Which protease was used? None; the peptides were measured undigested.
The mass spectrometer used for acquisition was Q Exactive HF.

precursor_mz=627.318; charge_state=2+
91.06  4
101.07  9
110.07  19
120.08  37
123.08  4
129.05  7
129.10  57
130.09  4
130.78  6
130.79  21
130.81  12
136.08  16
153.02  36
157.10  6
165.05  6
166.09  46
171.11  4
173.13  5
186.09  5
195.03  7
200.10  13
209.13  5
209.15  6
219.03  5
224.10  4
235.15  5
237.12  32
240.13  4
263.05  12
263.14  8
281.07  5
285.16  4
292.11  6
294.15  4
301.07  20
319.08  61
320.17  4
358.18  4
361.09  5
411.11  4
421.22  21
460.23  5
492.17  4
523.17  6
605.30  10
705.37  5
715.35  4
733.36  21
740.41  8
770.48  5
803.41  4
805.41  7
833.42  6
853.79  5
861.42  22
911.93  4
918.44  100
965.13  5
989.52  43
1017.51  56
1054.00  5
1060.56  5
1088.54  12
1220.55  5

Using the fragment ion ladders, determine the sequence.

The precursor is at m/z 627.318, its charge is 2+, and its neutral mass is 1252.621 Da.

Take water plus a proton (19.018) as the start and read the y series from the C-terminus:
y1 166.09: +147.07 = F
y2 237.12: +71.03 = A
y? 833.42: +596.30 = residues left unassigned
From the last y ion to the whole peptide (MH+): 420.21 = residues left unassigned

b series, N-terminal residue first, counted from a proton (1.007):
b2 320.17: +319.16 = a gap (could be R + Y, in either order)
b3 421.22: +101.05 = T
b5 605.30: +184.08 = a gap (could be P + S, in either order)
b6 733.36: +128.06 = Q
b7 861.42: +128.06 = Q
b8 918.44: +57.02 = G
b9 1017.51: +99.07 = V
b10 1088.54: +71.03 = A
Gap from the last b ion to MH+ - H2O: 147.08 = F

Putting the steps together: [319.16 Da]T[184.08 Da]QQGVAF. This is not a full sequence.

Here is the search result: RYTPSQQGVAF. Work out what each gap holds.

319.16 Da is RY, whose residues add up to 319.164.
184.08 Da is PS, whose residues add up to 184.085.
The whole peptide comes to 1252.620 Da, against 1252.621 measured.

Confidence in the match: 99%
Explained peaks: 166.09 y1, 237.12 y2, 833.42 y8, 320.17 b2, 421.22 b3, 605.30 b5, 733.36 b6, 861.42 b7, 918.44 b8, 1017.51 b9, 1088.54 b10, 294.15 b5-H2O++, 715.35 b6-H2O, 358.18 b6-H2O++, 705.37 a6, 989.52 a9, 1060.56 a10, 129.10 internal-GV-CO, 157.10 internal-GV, 171.11 internal-VA, 186.09 internal-QG, 285.16 internal-QGV, 101.07 imm(Q), 120.08 imm(F), 136.08 imm(Y)